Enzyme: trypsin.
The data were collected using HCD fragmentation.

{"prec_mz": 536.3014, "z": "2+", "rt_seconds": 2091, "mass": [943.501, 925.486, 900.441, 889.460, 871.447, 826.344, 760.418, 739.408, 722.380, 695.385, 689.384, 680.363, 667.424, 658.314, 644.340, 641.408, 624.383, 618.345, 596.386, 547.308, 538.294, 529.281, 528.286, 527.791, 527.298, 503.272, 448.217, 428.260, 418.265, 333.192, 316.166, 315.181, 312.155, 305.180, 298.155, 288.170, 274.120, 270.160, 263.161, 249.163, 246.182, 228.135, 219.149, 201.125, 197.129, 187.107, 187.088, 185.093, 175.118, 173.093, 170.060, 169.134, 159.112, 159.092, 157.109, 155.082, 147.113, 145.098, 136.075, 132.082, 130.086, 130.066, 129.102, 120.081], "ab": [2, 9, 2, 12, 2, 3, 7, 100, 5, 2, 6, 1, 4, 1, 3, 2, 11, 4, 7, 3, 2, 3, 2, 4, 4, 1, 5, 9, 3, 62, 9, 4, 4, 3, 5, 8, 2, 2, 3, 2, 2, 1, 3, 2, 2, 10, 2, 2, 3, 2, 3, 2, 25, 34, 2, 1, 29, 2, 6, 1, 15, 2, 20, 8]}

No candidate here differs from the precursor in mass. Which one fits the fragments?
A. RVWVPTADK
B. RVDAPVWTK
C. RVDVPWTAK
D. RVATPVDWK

Answer: D (RVATPVDWK).

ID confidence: 0.99
Ions assigned: 147.11 y1, 333.19 y2, 448.22 y3, 644.34 y5, 428.26 b4, 263.16 b5^2, 624.38 b6, 739.41 b7, 925.49 b8, 129.10 y1-18, 130.09 y1-17, 315.18 y2-18, 316.17 y2-17, 529.28 y4-18, 722.38 b7-17, 596.39 a6, 527.30 precursor-18^2, 527.79 precursor-17^2, 145.10 int. AT-28, 155.08 int. AT-18, 169.13 int. PV-28, 173.09 int. AT, 197.13 int. PV, 312.16 int. PVD, 159.09 imm(W)